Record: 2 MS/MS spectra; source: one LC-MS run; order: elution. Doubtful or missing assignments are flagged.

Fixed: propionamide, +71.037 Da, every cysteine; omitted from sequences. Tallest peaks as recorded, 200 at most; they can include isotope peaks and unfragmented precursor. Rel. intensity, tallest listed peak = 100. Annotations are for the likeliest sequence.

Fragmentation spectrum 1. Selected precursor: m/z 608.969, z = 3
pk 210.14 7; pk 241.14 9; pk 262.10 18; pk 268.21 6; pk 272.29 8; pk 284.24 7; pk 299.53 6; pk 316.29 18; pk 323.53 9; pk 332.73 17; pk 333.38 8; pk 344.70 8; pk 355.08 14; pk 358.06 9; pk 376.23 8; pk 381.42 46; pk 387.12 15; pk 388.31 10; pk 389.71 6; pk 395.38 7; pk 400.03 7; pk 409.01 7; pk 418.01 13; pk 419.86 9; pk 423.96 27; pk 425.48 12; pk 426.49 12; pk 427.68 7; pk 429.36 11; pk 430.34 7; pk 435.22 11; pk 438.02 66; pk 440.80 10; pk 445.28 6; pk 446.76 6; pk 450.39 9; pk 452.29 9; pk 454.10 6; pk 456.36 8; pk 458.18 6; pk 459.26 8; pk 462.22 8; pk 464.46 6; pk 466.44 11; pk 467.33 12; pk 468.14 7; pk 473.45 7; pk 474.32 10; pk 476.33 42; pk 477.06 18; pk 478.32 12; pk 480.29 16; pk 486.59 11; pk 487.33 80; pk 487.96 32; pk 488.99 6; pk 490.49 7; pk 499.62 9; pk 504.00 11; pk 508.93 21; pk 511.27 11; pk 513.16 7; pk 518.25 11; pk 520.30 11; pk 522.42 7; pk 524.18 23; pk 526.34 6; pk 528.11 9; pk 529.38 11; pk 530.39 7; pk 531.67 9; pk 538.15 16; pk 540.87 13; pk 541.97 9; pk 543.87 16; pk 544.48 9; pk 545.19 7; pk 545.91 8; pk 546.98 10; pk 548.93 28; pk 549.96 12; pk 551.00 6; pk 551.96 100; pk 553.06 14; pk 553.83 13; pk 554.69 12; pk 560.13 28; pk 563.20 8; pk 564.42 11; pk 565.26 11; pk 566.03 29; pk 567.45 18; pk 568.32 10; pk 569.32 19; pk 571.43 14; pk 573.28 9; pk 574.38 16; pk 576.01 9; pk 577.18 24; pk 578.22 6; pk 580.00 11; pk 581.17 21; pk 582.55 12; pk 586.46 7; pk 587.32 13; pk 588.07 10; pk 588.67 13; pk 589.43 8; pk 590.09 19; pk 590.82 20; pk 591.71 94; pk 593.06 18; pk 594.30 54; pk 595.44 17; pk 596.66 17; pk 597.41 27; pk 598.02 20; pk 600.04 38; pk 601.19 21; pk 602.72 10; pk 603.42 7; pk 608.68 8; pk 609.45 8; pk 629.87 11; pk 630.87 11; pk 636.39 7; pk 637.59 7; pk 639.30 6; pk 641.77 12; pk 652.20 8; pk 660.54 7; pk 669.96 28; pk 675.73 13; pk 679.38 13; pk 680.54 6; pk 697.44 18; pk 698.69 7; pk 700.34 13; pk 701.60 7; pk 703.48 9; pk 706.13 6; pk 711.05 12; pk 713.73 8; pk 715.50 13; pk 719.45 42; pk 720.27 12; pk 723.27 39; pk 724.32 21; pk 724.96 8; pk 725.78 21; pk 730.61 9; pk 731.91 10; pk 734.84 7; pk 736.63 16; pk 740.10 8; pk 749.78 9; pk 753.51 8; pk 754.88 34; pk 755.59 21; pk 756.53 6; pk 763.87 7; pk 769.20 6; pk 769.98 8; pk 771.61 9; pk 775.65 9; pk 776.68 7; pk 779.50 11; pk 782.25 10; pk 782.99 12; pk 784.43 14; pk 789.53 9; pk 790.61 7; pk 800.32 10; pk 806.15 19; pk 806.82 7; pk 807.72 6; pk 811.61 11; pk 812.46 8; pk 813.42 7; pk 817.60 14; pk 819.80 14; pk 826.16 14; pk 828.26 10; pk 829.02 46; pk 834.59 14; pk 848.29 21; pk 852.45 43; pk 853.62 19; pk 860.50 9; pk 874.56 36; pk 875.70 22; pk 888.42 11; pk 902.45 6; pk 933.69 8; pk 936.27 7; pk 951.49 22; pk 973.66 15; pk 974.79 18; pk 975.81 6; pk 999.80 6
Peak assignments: [(376.23, "y3"), (594.30, "y4"), (723.27, "y5"), (852.45, "y6"), (951.49, "y7"), (476.33, "y7++"), (629.87, "y10++"), (480.29, "b4"), (567.45, "b5"), (381.42, "b7++"), (874.56, "b8"), (438.02, "b8++"), (973.66, "b9"), (487.33, "b9++"), (551.96, "b10++"), (595.44, "y4 isotope"), (724.32, "y5 isotope"), (853.62, "y6 isotope"), (875.70, "b8 isotope")]
Interpretation: RPPESPPIVEEW[+31.9898]NSR (prob. 90%)

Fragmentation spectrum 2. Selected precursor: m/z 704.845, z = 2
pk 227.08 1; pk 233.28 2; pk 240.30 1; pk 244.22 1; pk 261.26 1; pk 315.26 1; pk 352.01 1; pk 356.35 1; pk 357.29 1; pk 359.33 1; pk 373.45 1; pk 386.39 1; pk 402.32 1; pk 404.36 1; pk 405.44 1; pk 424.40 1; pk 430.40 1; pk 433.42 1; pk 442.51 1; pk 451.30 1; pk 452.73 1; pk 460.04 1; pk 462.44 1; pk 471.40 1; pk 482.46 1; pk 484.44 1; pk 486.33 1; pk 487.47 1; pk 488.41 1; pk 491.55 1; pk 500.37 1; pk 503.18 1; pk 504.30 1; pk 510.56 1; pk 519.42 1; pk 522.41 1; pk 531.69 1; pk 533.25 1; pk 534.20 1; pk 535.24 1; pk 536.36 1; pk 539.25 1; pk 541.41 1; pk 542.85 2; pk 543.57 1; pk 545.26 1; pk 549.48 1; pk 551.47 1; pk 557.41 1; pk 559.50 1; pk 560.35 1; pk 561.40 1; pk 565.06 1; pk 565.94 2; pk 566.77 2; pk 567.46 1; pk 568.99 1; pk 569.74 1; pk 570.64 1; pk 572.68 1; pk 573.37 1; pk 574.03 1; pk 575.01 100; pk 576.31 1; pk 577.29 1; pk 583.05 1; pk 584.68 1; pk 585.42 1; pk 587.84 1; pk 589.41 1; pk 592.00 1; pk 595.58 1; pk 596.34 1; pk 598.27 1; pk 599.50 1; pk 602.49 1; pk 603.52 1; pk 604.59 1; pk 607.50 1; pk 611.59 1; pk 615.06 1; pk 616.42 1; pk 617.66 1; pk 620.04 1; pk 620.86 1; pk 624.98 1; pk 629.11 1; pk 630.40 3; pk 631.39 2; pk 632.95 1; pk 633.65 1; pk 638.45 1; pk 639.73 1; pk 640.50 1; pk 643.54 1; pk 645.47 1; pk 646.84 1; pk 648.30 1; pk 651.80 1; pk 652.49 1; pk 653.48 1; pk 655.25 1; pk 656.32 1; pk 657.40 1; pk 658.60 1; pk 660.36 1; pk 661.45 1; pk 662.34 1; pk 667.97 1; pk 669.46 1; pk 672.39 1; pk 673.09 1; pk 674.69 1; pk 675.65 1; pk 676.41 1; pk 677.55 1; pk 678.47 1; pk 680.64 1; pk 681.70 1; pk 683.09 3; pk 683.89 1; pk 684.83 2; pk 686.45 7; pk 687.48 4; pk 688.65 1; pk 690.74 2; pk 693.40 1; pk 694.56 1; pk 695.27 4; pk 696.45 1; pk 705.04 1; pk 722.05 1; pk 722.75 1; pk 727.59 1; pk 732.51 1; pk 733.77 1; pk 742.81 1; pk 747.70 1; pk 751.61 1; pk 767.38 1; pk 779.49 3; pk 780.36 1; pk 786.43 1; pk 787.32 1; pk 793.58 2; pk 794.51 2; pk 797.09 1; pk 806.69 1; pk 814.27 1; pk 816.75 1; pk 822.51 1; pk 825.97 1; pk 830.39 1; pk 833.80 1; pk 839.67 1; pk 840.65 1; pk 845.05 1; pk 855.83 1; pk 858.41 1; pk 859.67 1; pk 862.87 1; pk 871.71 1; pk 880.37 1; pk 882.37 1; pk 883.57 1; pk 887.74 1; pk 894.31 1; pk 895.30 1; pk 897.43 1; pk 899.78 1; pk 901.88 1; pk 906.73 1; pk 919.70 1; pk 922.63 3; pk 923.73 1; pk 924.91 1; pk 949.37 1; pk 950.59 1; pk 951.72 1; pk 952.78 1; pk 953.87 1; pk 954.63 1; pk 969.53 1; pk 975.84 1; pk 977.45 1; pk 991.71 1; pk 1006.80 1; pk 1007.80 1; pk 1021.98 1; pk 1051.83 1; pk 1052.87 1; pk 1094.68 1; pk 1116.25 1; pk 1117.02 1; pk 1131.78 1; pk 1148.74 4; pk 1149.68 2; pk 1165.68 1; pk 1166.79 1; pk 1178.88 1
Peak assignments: [(630.40, "y6"), (793.58, "y7"), (922.63, "y8"), (1148.74, "y10"), (575.01, "y10++"), (779.49, "b6"), (631.39, "y6 isotope"), (780.36, "b6 isotope"), (923.73, "y8 isotope"), (1149.68, "y10 isotope")]
Interpretation: FLPEEYPM[+15.9949]AAPK (prob. 70%)

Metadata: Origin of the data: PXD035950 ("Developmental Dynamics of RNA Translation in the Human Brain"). The sample was sourced from Homo sapiens. The sample: material: neurons. The peptides come from proteins digested with trypsin. These are CID spectra acquired on LTQ Orbitrap Velos. Expect fragment mass errors of up to 0.5 m/z.